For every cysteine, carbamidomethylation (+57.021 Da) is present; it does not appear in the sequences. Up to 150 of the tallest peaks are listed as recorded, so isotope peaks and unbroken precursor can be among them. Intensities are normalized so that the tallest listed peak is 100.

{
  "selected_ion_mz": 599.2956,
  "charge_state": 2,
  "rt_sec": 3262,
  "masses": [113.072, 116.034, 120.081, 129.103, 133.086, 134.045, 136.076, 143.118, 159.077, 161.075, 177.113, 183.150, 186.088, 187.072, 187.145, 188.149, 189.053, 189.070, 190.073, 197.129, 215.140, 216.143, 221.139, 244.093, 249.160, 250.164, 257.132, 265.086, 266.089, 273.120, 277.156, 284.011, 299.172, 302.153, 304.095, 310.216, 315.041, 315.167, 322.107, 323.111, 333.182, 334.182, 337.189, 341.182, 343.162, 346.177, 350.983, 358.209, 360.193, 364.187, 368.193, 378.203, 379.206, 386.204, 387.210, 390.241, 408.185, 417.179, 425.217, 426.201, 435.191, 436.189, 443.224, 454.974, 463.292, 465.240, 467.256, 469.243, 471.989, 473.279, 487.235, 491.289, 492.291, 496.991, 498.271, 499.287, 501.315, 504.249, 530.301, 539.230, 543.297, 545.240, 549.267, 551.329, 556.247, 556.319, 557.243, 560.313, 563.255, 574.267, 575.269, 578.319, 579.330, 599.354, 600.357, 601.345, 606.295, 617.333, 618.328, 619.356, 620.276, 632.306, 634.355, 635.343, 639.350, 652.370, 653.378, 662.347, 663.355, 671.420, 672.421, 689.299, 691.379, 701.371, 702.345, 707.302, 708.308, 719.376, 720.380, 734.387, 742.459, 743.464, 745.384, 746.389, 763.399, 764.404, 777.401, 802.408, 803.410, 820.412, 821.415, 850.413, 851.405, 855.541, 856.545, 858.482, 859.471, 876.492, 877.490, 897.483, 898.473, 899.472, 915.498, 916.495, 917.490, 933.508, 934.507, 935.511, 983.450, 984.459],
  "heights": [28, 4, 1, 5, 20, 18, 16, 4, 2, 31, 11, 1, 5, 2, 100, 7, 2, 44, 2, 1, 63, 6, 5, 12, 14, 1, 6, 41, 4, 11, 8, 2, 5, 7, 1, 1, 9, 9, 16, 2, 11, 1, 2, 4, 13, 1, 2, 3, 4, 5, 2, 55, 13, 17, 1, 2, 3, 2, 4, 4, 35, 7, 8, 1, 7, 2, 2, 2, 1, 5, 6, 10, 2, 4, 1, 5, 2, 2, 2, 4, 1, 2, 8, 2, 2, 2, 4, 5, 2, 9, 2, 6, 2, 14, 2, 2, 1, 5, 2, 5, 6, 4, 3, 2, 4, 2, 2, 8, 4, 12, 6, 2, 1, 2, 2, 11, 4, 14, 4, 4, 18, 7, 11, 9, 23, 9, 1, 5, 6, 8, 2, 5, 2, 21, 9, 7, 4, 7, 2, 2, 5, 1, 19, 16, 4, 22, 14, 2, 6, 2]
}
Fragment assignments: y1 +D 134.045; y2 +M 265.086; y3 +G 322.107; y4 +I 435.191; y5 +Q 563.255; y6 +G 620.276; y7 +S 707.302; y9 +YI 983.450; b2 +TI 215.140; b3 +Y 378.203; b4 +I 491.289; b5 +S 578.319; b6 +G 635.343; b7 +Q 763.399; b8 +I 876.492; b9 +G 933.508; y1-18 116.034; y3-18 304.095; y4-18 417.179; y5-18 545.240; y7-18 689.299; b2-18 197.129; b3-18 360.193; b4-18 473.279; b5-18 560.313; b6-18 617.333; b7-18 745.384; b8-18 858.482; b9-18 915.498; a2 187.145; a4 463.292; int(GM-28) 161.075; int(GQ) 186.088; int(GM) 189.070; int(IY-28) 249.160; int(SGQ) 273.120; int(IY) 277.156; int(GQI) 299.172; int(IGM) 302.153; int(YIS-18) 346.177; int(YIS) 364.187; int(ISGQ) 386.204; int(IYI) 390.241; immonium Y 136.076; a2 isotope 188.149; int(GM) isotope 190.073; b2 isotope 216.143; int(IY-28) isotope 250.164; y2 isotope 266.089; y3 isotope 323.111; b3 isotope 379.206; int(ISGQ) isotope 387.210; b4 isotope 492.291; y7 isotope 708.308; b7-18 isotope 746.389; b7 isotope 764.404; b8 isotope 877.490; b9-18 isotope 916.495; b9-18 2nd isotope 917.490; b9 isotope 934.507; b9 2nd isotope 935.511; y9 isotope 984.459
Match: TIYISGQIGMD
Conf.: 99%
PTMs: none; Formula: C52H84N12O18S; Monoisotopic mass: 1196.5747 Da; Precursor mass error: +1.6 ppm; Matched intensity: 63%; From protein: 2-iminobutanoate/2-iminopropanoate deaminase (RIDA, P52758); Protein positions: 30-40; Organism: Homo sapiens; Precursor neutral mass: 1196.577 Da

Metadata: Species sampled: Homo sapiens. Fragment ions were generated by HCD.